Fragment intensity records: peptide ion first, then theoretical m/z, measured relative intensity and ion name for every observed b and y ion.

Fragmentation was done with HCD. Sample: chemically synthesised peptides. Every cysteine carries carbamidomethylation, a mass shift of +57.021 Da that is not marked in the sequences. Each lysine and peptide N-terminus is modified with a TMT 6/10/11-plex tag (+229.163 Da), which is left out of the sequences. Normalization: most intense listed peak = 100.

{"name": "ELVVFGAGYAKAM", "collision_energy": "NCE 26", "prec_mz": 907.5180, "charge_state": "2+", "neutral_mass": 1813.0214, "peaks": {"571.3653": [100, "b3"], "797.4739": [87, "b11 2+"], "670.4337": [86, "b4"], "832.9924": [77, "b12 2+"], "997.5338": [60, "y8"], "817.5021": [54, "b5"], "1144.6022": [49, "y9"], "472.2969": [44, "b2"], "1243.6707": [38, "y10"], "869.4752": [36, "y6"], "945.5607": [32, "b7"], "359.2128": [31, "b1"], "649.3904": [21, "y4"], "874.5236": [18, "b6"], "578.3533": [15, "y3"], "940.5123": [13, "y7"], "1342.7390": [12, "y11"], "812.4538": [11, "y5"], "1455.8231": [8, "y12"], "1002.5822": [6, "b8"], "1165.6455": [6, "b9"]}}

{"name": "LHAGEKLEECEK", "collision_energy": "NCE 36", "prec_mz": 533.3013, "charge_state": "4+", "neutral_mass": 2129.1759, "peaks": {"376.2757": [100, "y1"], "365.5623": [83, "b6 3+"], "505.3183": [53, "y2"], "665.3490": [50, "y3"], "446.2711": [43, "b8 3+"], "480.3132": [43, "b2"], "240.6602": [40, "b2 2+"], "369.2108": [37, "b5 2+"], "547.8398": [33, "b6 2+"], "343.2543": [30, "b1"], "403.2570": [30, "b7 3+"], "794.3916": [30, "y4"], "668.9031": [27, "b8 2+"], "489.2853": [23, "b9 3+"], "604.3818": [23, "b7 2+"], "304.6895": [20, "b4 2+"], "333.1781": [17, "y3 2+"], "697.3917": [17, "y7 2+"], "790.4237": [17, "y9 2+"], "276.1788": [13, "b3 2+"], "733.4244": [13, "b9 2+"], "608.3718": [10, "b4"], "923.4341": [10, "y5"]}}

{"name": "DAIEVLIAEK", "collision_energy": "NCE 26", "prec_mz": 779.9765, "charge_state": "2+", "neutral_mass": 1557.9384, "peaks": {"870.5134": [100, "b6"], "576.3555": [97, "y3"], "802.5236": [87, "y5"], "757.4293": [85, "b5"], "983.5975": [82, "b7"], "529.3184": [77, "b3"], "658.3609": [75, "b4"], "689.4395": [75, "y4"], "376.2757": [69, "y1"], "1030.6345": [66, "y7"], "345.1971": [49, "b1"], "505.3183": [48, "y2"], "901.5920": [48, "y6"], "1183.6771": [39, "b9"], "416.2343": [38, "b2"], "1054.6345": [38, "b8"], "1214.7557": [34, "y9"], "1143.7186": [32, "y8"]}}

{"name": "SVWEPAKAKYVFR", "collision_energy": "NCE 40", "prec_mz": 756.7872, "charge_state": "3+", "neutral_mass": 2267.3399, "peaks": {"317.2022": [100, "b1"], "175.1190": [80, "y1"], "416.2707": [70, "b2"], "769.4846": [62, "y9 2+"], "731.3926": [52, "b4"], "602.3500": [38, "b3"], "584.3191": [13, "y4"], "834.0059": [11, "y10 2+"], "927.0455": [11, "y11 2+"], "1012.6141": [11, "y6"], "1047.6213": [11, "b12 2+"], "322.1874": [10, "y2"], "1537.9619": [10, "y9"], "421.2558": [8, "y3"], "924.5530": [7, "b10 2+"], "628.8738": [6, "b7 2+"], "685.4396": [6, "y7 2+"], "976.5798": [6, "y12 2+"], "941.5770": [5, "y5"], "664.3923": [4, "b8 2+"], "843.0213": [4, "b9 2+"], "506.8107": [3, "y6 2+"], "720.9582": [3, "y8 2+"], "828.4453": [3, "b5"]}}

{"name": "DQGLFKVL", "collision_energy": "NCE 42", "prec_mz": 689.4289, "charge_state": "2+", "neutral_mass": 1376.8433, "peaks": {"345.1971": [100, "b1"], "643.3613": [61, "b4"], "530.2772": [53, "b3"], "574.3474": [46, "b6 2+"], "790.4297": [39, "b5"], "473.2557": [33, "b2"], "588.4282": [27, "y3"], "735.4966": [23, "y4"], "623.8817": [13, "b7 2+"], "905.6022": [11, "y6"], "231.1703": [10, "y2"], "1033.6608": [10, "y7"], "848.5807": [5, "y5"]}}

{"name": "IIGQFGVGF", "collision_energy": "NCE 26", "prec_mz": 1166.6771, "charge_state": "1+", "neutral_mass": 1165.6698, "peaks": {"944.5767": [100, "b7"], "788.4868": [50, "b5"], "641.4184": [49, "b4"], "845.5082": [44, "b6"], "456.3383": [37, "b2"], "1001.5981": [29, "b8"], "343.2543": [22, "b1"], "513.3598": [13, "b3"], "824.4301": [11, "y8"], "526.2660": [3, "y5"], "711.3461": [2, "y7"]}}

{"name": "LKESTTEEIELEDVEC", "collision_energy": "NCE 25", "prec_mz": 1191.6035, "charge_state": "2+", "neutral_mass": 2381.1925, "peaks": {"988.5274": [100, "b13 2+"], "1102.5829": [97, "b15 2+"], "1038.0616": [81, "b14 2+"], "931.0140": [39, "b12 2+"], "809.9506": [22, "b10 2+"], "866.4927": [19, "b11 2+"], "1489.8514": [8, "b9"], "688.8873": [6, "b8 2+"], "893.3557": [6, "y7"], "745.4293": [5, "b9 2+"], "764.3131": [5, "y6"], "1618.8940": [5, "b10"], "308.0911": [4, "y2"], "1376.7673": [4, "b8"], "179.0485": [3, "y1"], "651.2290": [3, "y5"], "829.5547": [3, "b3"], "1135.4823": [3, "y9"], "1118.6821": [2, "b6"], "1247.7247": [2, "b7"], "1731.9780": [2, "b11"], "407.1595": [1, "y3"], "700.5121": [1, "b2"]}}

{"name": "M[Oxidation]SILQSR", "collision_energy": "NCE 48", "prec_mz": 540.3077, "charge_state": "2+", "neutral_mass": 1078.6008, "peaks": {"175.1190": [100, "y1"], "616.3777": [75, "y5"], "703.4097": [57, "y6"], "262.1510": [23, "y2"], "464.2376": [17, "b2"], "503.2936": [17, "y4"], "390.2096": [13, "y3"], "577.3217": [13, "b3"], "377.2056": [9, "b1"]}}

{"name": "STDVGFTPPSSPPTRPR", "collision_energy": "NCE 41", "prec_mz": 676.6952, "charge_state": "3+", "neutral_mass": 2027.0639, "peaks": {"689.3668": [100, "b5"], "533.2769": [82, "b3"], "836.4351": [34, "b6"], "497.7751": [25, "y9 2+"], "632.3453": [25, "b4"], "546.3015": [21, "y10 2+"], "994.5428": [18, "y9"], "723.4260": [16, "y6"], "362.2166": [13, "y6 2+"], "937.4828": [13, "b7"], "272.1717": [10, "y2"], "626.3733": [9, "y5"], "1091.5956": [9, "y10"], "897.4901": [8, "y8"], "175.1190": [7, "y1"], "317.2022": [7, "b1"], "810.4581": [6, "y7"], "405.7327": [5, "y7 2+"], "418.2499": [5, "b2"], "313.6903": [4, "y5 2+"], "748.4044": [3, "y14 2+"], "449.2487": [2, "y8 2+"], "428.2728": [1, "y3"], "529.3205": [1, "y4"], "596.8253": [1, "y11 2+"]}}

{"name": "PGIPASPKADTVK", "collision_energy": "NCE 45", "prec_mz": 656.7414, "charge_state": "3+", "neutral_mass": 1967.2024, "peaks": {"384.2444": [100, "b2"], "376.2757": [54, "y1"], "497.3285": [54, "b3"], "576.3918": [32, "y3"], "608.8869": [19, "y7 2+"], "762.4559": [18, "y5"], "736.4479": [16, "y10 2+"], "475.3441": [12, "y2"], "665.4184": [10, "b5"], "691.4188": [10, "y4"], "752.4504": [9, "b6"], "696.9162": [8, "b10 2+"], "1216.7666": [7, "y7"], "652.4030": [6, "y8 2+"], "603.8842": [4, "b8 2+"], "1471.8884": [4, "y10"], "594.3813": [3, "b4"], "327.2230": [2, "b1"], "687.9215": [2, "y9 2+"], "1303.7986": [2, "y8"]}}

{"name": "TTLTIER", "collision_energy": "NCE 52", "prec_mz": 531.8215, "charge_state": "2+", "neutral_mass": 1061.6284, "peaks": {"175.1190": [100, "y1"], "432.2656": [54, "b2"], "545.3496": [40, "b3"], "331.2179": [25, "b1"], "646.3973": [22, "b4"], "304.1616": [10, "y2"], "316.1923": [7, "y5 2+"], "417.2456": [7, "y3"], "518.2933": [3, "y4"], "631.3774": [3, "y5"], "732.4250": [2, "y6"]}}

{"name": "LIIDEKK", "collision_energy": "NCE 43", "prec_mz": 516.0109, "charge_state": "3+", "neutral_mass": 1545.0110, "peaks": {"343.2543": [100, "b1"], "431.7917": [82, "y3 2+"], "456.3383": [62, "b2"], "684.4493": [60, "b4"], "376.2757": [48, "y1"], "602.3893": [41, "y6 2+"], "545.8472": [29, "y5 2+"], "569.4224": [23, "b3"], "367.2704": [19, "y2 2+"], "489.3052": [17, "y4 2+"], "813.4919": [12, "b5"], "977.6031": [11, "y4"], "862.5762": [9, "y3"], "585.8785": [8, "b6 2+"], "1090.6873": [6, "y5"]}}